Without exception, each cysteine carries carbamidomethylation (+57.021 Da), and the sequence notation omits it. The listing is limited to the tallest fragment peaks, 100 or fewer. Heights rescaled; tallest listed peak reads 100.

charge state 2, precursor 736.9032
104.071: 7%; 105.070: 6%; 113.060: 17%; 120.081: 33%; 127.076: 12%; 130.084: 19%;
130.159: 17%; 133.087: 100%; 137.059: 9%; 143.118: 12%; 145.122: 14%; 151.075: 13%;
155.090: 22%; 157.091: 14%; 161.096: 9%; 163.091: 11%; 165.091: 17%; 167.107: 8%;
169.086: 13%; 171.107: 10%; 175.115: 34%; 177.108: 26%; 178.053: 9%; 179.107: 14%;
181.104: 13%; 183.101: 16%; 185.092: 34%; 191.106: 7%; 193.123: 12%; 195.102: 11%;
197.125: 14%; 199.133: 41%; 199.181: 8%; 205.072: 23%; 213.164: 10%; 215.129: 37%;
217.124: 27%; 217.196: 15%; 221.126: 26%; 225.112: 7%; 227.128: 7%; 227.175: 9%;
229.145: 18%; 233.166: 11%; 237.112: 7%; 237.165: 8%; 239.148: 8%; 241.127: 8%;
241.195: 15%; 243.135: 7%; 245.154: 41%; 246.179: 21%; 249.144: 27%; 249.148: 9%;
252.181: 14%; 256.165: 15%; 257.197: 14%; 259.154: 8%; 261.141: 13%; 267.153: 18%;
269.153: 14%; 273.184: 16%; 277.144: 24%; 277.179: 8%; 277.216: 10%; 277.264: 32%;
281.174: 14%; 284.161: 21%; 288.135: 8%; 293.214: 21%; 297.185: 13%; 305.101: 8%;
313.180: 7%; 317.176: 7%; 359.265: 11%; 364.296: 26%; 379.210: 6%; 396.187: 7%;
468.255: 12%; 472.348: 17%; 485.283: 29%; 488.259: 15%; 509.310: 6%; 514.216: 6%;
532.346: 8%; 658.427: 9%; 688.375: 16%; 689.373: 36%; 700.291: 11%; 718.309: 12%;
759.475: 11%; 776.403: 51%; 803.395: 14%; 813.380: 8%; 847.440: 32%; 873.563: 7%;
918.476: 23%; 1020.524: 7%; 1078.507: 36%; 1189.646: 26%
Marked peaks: 130.08 [y1-NH3] | 185.09 [b2] | 246.18 [y2] | 256.17 [a3] | 284.16 [b3] | 359.27 [y3] | 472.35 [y4] | 658.43 [y5] | 759.48 [y6] | 1189.65 [y10]
Candidate sequences: {"[Acetyl]-AAVSDDLTWLLVK": "very likely, 90%"}
Modifications: acetylation on the N-terminus | Chemical formula: C68H109N15O21 | Share of listed intensity explained: 11% | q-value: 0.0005 | Source protein: Ribosomal eL28/Mak16 domain-containing protein (LOC112290979, A0A2K1JH76) | Residues: 39-51

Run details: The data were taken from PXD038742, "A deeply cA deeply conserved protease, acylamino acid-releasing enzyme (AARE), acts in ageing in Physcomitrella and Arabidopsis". Sample details: organism: Physcomitrella patens. Proteolysis: trypsin. Mass spectrometer: Q Exactive.